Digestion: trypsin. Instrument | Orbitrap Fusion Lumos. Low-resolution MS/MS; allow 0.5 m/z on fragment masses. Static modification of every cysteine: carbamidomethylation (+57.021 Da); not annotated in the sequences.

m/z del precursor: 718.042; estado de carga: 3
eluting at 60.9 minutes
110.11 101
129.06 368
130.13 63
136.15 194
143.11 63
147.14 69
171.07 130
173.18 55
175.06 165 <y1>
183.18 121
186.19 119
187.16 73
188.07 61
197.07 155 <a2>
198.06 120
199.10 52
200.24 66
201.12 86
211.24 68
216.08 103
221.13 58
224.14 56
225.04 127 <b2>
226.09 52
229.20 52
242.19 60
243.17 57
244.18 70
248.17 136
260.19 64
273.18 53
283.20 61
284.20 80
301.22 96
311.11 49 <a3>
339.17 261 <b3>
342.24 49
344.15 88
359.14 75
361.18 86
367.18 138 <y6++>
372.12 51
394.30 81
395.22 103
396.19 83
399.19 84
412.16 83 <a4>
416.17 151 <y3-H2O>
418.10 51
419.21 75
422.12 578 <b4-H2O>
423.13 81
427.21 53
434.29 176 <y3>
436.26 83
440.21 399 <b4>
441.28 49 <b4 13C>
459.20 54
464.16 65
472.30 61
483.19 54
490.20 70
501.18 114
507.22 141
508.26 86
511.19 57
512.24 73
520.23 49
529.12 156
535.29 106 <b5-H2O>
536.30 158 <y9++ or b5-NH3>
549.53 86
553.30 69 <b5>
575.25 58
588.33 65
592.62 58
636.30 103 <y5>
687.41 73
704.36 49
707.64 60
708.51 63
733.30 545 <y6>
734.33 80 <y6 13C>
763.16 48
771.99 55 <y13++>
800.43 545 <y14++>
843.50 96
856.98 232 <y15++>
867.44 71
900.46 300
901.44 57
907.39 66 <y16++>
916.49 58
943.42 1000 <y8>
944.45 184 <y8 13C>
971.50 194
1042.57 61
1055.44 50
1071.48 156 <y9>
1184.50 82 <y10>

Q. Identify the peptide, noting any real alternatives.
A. (-17.03)-QLNTLGQDDIKPIPSDMKR
Confidence: very strong
Alternatives: none

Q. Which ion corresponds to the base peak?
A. The peak at m/z 943.42 is y8: the last 8 residues (PIPSDMKR), charge 1+.

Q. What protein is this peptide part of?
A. Uncharacterized protein (SPN3US_0254, G5DEZ7), residues 3 to 21.

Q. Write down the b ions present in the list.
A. b2, b3, b4 and b5.

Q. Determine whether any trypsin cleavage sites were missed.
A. Yes: after K18 (1 in all).